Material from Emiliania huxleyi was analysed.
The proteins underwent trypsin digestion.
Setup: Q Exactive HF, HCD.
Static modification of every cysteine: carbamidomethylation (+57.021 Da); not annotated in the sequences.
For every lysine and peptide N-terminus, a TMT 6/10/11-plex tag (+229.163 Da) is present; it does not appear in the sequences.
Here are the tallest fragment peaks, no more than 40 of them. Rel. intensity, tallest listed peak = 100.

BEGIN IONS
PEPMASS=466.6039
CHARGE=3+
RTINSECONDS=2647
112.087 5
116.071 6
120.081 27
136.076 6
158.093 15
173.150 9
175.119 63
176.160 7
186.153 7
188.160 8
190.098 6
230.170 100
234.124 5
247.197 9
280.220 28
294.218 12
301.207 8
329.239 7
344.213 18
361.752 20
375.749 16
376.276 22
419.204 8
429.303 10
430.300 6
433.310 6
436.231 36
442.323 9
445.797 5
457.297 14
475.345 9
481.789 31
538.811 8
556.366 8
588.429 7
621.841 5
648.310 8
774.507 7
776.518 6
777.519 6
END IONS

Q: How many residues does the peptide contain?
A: 7 amino acid residues.

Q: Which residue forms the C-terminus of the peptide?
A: Arginine [R].

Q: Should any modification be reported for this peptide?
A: Modifications to report: none.

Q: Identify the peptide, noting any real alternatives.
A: KYPDNFR
Confidence in the match: 99%

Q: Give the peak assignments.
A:
R-NH3 immonium: 112.087
F immonium: 120.081
Y immonium: 136.076
y1-NH3+: 158.093
y1+: 175.119
whole tag: 230.170
b1++: 294.218
b2++: 375.749
y3-NH3+: 419.204
y3+: 436.231
b4++: 481.789
b5++: 538.811
y5+: 648.310

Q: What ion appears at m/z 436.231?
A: m/z 436.231 is identified as y3+, representing the last 3 residues (NFR), charge 1+.

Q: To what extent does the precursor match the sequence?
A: The theoretical m/z is 466.6029, which gives an error of +2.1 ppm.

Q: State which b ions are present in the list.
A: b1, b2, b4 and b5.